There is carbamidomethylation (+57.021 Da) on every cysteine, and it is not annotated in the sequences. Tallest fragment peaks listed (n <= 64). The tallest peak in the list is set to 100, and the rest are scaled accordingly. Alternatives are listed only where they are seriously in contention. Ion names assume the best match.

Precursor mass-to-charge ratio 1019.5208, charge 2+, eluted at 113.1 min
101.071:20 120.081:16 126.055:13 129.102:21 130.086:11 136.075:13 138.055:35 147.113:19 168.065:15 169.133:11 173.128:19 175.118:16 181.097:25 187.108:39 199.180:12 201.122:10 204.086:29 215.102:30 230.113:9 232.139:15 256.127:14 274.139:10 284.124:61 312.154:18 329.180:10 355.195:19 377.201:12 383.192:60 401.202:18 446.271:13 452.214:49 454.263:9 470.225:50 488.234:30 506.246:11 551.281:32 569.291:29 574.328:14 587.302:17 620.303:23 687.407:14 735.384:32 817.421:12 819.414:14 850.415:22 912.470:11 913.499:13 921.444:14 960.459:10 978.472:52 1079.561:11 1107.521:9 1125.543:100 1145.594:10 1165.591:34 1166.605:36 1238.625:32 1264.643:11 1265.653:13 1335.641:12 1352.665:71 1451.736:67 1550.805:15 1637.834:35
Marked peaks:
147.113: y1
377.201: y3
506.246: y4
735.384: y6
850.415: y7
921.444: y8
978.472: y9
1125.543: y10
1238.625: y11
1352.665: y12
1451.736: y13
1550.805: y14
1637.834: y15
819.414: y15(2+)
912.470: y17(2+)
215.102: b2
401.202: b4
488.234: b5
587.302: b6
913.499: b9
129.102: y1-18
130.086: y1-17
960.459: y9-18
1107.521: y10-18
1335.641: y12-17
284.124: b3-18
383.192: b4-18
470.225: b5-18
569.291: b6-18
187.108: a2
274.139: a3
120.081: imm F
Shortlist: {"DVSVSVVNIFGADTKETEK": "99%"}
Chemical formula: C88H144N22O33 | Explained intensity: 62% | Backbone bonds with an ion: 14 of 18 | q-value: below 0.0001 | From protein: Mucin-13 (Muc13, P19467) | Protein positions: 346-364

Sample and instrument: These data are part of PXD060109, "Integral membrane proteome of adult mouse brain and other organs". The sample under study is from Mus musculus. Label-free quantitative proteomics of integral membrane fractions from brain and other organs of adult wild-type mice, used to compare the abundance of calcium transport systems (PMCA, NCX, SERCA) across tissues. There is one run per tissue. Conditions of this sample: genotype: wild type; material: intestine; extract: integral membrane fraction (carbonate-extracted); time: adult. The digestion used trypsin.